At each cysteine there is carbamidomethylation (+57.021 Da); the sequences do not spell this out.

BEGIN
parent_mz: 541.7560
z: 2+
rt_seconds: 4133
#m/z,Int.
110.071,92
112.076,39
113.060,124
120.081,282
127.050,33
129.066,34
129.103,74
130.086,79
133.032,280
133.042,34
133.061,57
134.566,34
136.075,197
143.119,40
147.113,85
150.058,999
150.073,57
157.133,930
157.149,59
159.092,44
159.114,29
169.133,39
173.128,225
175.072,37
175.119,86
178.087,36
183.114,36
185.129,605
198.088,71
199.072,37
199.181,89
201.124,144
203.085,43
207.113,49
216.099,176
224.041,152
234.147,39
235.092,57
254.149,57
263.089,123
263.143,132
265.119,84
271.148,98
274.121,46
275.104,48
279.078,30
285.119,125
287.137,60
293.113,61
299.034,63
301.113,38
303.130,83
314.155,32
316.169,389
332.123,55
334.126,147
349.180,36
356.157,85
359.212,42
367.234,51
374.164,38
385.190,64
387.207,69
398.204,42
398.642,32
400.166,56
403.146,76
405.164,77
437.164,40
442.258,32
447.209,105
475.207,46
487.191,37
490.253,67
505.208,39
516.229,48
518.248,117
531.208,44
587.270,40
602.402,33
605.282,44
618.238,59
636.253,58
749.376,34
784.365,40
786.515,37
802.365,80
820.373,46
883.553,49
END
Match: AIMMASQSLM [0.99]
Chemical formula: C44H79N11O14S3 | Bonds covered: 7 of 9 | Organism: Homo sapiens | Specificity: one end was not made by the enzyme
Peak annotations: 150.058: y1, 157.133: a2, 185.129: b2, 263.143: y2, 285.119: internal-SQS-H2O, 287.137: internal-ASQ, 303.130: internal-SQS, 316.169: b3, 334.126: internal-MMA, 447.209: b4, 490.253: a5, 518.248: b5, 587.270: b6-H2O, 605.282: b6, 802.365: b8-H2O, 820.373: b8

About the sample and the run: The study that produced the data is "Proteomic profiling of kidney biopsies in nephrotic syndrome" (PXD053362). Species sampled: Homo sapiens. Recorded for this sample: material: laser-microdissected kidney biopsy tissue (FFPE); clinical group: idiopathic nephrotic syndrome. Digested with trypsin. Acquisition details: instrument Orbitrap Exploris 480, fragmentation HCD.